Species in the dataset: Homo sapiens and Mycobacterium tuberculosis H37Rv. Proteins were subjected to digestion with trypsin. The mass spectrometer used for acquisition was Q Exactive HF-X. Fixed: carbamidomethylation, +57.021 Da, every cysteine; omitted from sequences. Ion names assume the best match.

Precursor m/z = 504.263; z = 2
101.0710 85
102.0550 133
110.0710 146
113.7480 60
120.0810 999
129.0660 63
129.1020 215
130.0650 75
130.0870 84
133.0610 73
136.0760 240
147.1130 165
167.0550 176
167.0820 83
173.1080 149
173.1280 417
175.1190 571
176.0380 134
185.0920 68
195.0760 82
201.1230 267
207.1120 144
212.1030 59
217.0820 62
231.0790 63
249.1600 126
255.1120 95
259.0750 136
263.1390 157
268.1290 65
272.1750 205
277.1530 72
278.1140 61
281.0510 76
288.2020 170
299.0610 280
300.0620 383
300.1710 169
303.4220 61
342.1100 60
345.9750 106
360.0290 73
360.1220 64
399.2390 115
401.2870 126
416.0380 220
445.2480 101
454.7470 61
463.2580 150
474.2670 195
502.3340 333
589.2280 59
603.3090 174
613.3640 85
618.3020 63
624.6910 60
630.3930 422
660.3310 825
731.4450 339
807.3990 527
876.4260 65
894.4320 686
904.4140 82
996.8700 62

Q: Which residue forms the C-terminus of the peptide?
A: R, arginine.

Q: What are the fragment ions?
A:
175.1190  y1 +R
474.2670  y4 +AVE
603.3090  y5 +E
660.3310  y6 +G
807.3990  y7 +F
894.4320  y8 +S
201.1230  b2 +LS
876.4260  y8-H2O
173.1280  a2
102.0550  imm. E
120.0810  imm. F

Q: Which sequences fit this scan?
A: LSFGEAVER 0.99

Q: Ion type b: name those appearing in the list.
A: b2.

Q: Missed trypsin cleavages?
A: Missed sites: 0.

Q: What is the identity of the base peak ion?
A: m/z 120.0810 corresponds to imm. F, i.e. the immonium ion of phenylalanine.